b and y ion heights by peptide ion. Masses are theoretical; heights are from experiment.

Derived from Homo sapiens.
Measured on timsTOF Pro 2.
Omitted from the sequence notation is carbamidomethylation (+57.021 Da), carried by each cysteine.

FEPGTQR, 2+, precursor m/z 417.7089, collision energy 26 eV
303.178 405 y2
374.171 468 b3
404.225 477 y3
431.193 351 b4
461.247 855 y4
558.299 999 y5
687.342 522 y6

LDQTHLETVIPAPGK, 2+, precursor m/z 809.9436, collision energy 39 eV
204.134 362 y2
301.187 999 y3
357.177 519 b3
372.224 441 y4
458.225 108 b4
469.277 920 y5
582.361 470 y6
595.283 696 b5
681.429 215 y7
708.367 421 b6
782.477 245 y8
837.410 108 b7
911.520 215 y9
938.458 235 b8
1024.604 196 y10
1037.526 255 b9
1150.610 392 b10
1161.663 284 y11

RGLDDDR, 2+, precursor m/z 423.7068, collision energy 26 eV
290.146 590 y2
327.214 107 b3
405.173 326 y3
442.241 560 b4
520.200 311 y4
557.268 999 b5
633.284 57 y5
672.295 361 b6
690.305 237 y6

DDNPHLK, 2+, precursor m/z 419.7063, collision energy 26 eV
231.061 151 b2
260.197 151 y2
345.104 460 b3
397.256 787 y3
442.157 351 b4
494.309 999 y4
579.216 127 b5
608.352 406 y5
692.300 357 b6
723.378 375 y6

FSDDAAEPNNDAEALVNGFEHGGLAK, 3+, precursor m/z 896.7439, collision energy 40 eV
465.162 882 b4
515.259 383 y10^2+
536.199 466 b5
607.236 450 b6
711.378 433 y7
736.278 816 b7
756.894 749 y15^2+
947.374 183 b9
976.977 566 y19^2+
1029.511 566 y10
1077.016 999 y21^2+
1112.535 500 y22^2+
1128.580 166 y11
1176.444 383 b11

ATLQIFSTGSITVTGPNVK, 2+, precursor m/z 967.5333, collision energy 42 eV
414.235 744 b4
457.277 379 y4
514.298 401 y5
527.319 999 b5
615.346 292 y6
674.387 831 b6
714.414 379 y7
761.419 153 b7
815.462 569 y8
919.488 182 b9
928.546 335 y9
1015.578 175 y10
1072.600 343 y11
1119.604 335 b11
1173.647 292 y12
1260.679 262 y13
1407.748 219 y14

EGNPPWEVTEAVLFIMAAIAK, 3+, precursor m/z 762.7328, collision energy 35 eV
301.114 383 b3
331.234 414 y3
398.167 287 b4
402.271 393 y4
432.754 786 y8^2+
473.308 531 y5
489.296 999 y9^2+
495.220 159 b5
574.349 404 y11^2+
604.349 627 y6
681.299 128 b6
717.433 319 y7
810.342 255 b7
864.501 617 y8
909.410 266 b8
977.585 393 y9
993.542 319 y18^2+
1139.500 584 b10
1147.691 244 y11
1210.537 244 b11
1309.606 117 b12

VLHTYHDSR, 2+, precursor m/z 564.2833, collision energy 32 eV
262.151 436 y2
350.219 335 b3
377.178 171 y3
451.266 152 b4
514.237 386 y4
614.330 278 b5
677.300 999 y5
751.389 348 b6
778.348 708 y6
866.416 82 b7
915.407 171 y7
1028.491 63 y8

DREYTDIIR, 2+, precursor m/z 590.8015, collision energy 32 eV
272.135 253 b2
288.203 120 y2
401.178 144 b3
401.287 999 y3
516.314 274 y4
564.241 215 b4
617.362 339 y5
665.289 222 b5
780.316 715 b6
780.425 144 y6
893.400 79 b7
909.468 133 y7
1006.484 171 b8

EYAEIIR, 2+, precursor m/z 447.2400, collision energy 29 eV
288.203 151 y2
293.113 41 b2
364.150 198 b3
401.287 399 y3
530.330 533 y4
601.367 999 y5
764.430 105 y6